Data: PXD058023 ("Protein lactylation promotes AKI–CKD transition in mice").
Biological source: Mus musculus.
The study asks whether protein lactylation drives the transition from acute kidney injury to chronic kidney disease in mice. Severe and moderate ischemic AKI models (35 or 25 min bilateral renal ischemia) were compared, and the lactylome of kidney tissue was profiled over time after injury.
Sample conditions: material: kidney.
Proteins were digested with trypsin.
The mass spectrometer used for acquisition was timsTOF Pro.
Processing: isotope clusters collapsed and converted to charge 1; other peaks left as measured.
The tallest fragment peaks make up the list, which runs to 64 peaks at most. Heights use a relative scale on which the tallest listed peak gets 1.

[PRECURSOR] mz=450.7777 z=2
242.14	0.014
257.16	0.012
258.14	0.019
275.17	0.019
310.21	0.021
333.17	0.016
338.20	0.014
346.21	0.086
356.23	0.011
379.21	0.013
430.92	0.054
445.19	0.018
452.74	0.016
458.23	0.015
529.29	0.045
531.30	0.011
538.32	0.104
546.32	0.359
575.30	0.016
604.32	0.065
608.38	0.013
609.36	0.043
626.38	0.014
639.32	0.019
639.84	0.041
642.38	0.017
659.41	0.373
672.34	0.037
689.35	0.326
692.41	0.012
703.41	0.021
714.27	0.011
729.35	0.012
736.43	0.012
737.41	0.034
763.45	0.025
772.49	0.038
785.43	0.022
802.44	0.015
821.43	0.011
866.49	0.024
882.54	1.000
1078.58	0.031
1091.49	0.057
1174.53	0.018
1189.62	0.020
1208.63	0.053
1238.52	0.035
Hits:
#1 QLIK[Lactyl]AQK 0.75
Measured neutral mass: 899.541 Da
Interpreted peaks: 257.16 y_2-H2O, 258.14 y_2-NH3, 275.17 y_2, 338.20 b_3-NH3, 346.21 y_3, 529.29 y_4-NH3, 538.32 b_4-NH3, 546.32 y_4, 608.38 b_5-H2O, 609.36 b_5-NH3, 626.38 b_5, 642.38 y_5-NH3, 659.41 y_5, 736.43 b_6-H2O, 737.41 b_6-NH3, 772.49 y_6